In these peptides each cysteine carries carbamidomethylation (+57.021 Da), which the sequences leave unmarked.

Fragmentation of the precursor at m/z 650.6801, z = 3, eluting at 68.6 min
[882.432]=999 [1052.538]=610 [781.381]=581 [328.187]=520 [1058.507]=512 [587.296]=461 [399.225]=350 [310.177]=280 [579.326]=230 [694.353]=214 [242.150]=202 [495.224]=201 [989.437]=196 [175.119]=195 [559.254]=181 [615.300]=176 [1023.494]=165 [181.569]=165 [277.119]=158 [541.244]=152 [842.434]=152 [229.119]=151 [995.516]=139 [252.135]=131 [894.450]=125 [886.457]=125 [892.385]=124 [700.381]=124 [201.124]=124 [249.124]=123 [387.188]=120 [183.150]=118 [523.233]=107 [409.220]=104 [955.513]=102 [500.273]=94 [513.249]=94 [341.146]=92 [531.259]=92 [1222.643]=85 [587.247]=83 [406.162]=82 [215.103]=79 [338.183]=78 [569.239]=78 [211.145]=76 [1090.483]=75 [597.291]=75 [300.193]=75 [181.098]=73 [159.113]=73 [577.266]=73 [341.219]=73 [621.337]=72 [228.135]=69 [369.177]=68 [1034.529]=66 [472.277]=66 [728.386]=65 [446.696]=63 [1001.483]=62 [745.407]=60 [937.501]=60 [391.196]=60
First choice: IDTGLDLK[+42.0106]GITSDK[+42.0106]AYR
Estimated probability: 90%
Competing matches: -
PTMs: acetylation on K8 and acetylation on K14 | Formula: C85H140N22O30 | Calculated mass: 1949.0106 Da | Bonds covered: 14 of 16 | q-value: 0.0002 | Source protein: Monoglyceride lipase (YJU3, P28321) | Protein positions: 180-196 | Observed mass: 1949.018 Da
Peak assignments:
175.119  y1
201.124  a2
228.135  K[+42.0106]G internal
229.119  b2
242.150  K[+42.0106]A internal
338.183  y2
341.219  LK[+42.0106]G internal
369.177  b4-H2O
387.188  b4
391.196  y6(2+)
399.225  DLK[+42.0106] internal
409.220  y3
472.277  a5
500.273  b5
579.326  y4
597.291  b6-H2O
615.300  b6
694.353  y5
728.386  b7
781.381  y6
882.432  y7
937.501  b9-H2O
955.513  b9
995.516  y8
1034.529  y9-H2O
1052.538  y9
1222.643  y10

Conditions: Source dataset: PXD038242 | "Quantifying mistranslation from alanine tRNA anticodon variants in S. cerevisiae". The sample analysed here came from Saccharomyces cerevisiae. Experimental condition: material: cells; medium: medium lacking leucine and uracil. Protease for the digest: trypsin. Fragmentation by HCD; spectra measured on Orbitrap Eclipse.